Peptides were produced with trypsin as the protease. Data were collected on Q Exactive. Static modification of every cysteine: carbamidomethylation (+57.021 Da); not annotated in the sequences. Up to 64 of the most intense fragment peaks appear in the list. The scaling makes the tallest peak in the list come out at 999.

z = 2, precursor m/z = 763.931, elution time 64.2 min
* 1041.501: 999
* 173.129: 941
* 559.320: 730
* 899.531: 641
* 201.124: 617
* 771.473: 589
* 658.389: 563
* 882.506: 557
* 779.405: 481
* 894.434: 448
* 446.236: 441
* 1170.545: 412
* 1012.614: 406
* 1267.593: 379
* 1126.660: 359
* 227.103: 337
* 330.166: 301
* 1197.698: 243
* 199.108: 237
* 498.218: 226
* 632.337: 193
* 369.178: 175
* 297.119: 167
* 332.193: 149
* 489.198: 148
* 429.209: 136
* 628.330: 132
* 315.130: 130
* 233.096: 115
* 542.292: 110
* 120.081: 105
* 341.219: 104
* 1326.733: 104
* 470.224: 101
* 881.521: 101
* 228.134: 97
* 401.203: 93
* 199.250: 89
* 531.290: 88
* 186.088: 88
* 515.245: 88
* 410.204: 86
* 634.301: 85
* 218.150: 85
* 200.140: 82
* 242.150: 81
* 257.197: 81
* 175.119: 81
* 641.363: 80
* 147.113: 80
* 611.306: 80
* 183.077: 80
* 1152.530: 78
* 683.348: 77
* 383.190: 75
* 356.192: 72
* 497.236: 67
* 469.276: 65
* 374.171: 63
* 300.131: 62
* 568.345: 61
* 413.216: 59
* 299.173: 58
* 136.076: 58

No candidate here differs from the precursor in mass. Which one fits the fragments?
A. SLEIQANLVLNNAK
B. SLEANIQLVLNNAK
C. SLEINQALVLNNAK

Answer: B

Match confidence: confident
Assigned peaks: 147.113 y1; 173.129 a2; 186.088 int AN; 200.140 y2-H2O; 201.124 b2; 218.150 y2; 228.134 int NI; 242.150 int IQ; 297.119 int EAN-H2O; 299.173 int ANI; 300.131 int NNA; 315.130 int EAN; 330.166 b3; 332.193 y3; 341.219 int QLV; 356.192 int NIQ; 383.190 b4-H2O; 401.203 b4; 413.216 int LNNA; 429.209 y4-NH3; 446.236 y4; 469.276 int NIQL; 497.236 b5-H2O; 498.218 b5-NH3; 515.245 b5; 542.292 y5-NH3; 559.320 y5; 611.306 b6-NH3; 628.330 b6; 641.363 y6-NH3; 658.389 y6; 771.473 y7; 882.506 y8-NH3; 899.531 y8; 1012.614 y9; 1126.660 y10; 1197.698 y11; 1326.733 y12
Likely interfering peptide: EMPEFDFTLNER (2+), giving 175.119 y1; 531.290 y4; 632.337 y5; 779.405 y6; 894.434 y7; 1041.501 y8; 1170.545 y9; 1267.593 y10